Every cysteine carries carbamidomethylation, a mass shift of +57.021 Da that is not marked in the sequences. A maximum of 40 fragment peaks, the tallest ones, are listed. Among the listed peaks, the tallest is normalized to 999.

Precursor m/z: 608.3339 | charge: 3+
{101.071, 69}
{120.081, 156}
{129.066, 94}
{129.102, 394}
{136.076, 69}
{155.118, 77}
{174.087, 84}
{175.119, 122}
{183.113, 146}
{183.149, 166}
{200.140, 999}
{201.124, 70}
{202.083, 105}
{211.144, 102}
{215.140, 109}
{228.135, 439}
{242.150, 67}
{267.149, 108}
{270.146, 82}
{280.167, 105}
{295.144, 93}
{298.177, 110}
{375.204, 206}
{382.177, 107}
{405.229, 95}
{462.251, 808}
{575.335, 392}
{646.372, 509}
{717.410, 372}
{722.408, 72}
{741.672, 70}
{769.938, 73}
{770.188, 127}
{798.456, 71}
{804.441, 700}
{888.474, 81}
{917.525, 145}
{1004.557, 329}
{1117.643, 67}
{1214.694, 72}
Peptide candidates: {"NIFFSPLSLSAALGMVR": 0.99}
Modified residues: none; Chemical formula: C84H135N21O22S; Monoisotopic mass: 1821.9811 Da; Bond coverage: 13 of 16; Residues whose order the peaks leave open: N1-I2, F4-S5, M15-V16
Fragment matches: 200.140 [a2+]; 462.251 [y4+]; 804.441 [y8+]; 646.372 [y6+]; 228.135 [b2+]; 575.335 [y5+]; 717.410 [y7+]; 1004.557 [y10+]; 375.204 [b3+]; 183.149 [int. PL-CO]; 120.081 [imm F]; 183.113 [int. LS-H2O]; 917.525 [y9+]; 175.119 [y1+]; 298.177 [int. SPL]; 267.149 [int. FF-CO]; 382.177 [int. FFS]; 280.167 [int. SPL-H2O]; 211.144 [int. PL]; 405.229 [y3+]; 295.144 [int. FF]; 1214.694 [y12+]; 201.124 [int. LS]; 242.150 [int. ALG]; 1117.643 [y11+]

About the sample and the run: Enzyme: trypsin. Acquisition was done on Q Exactive.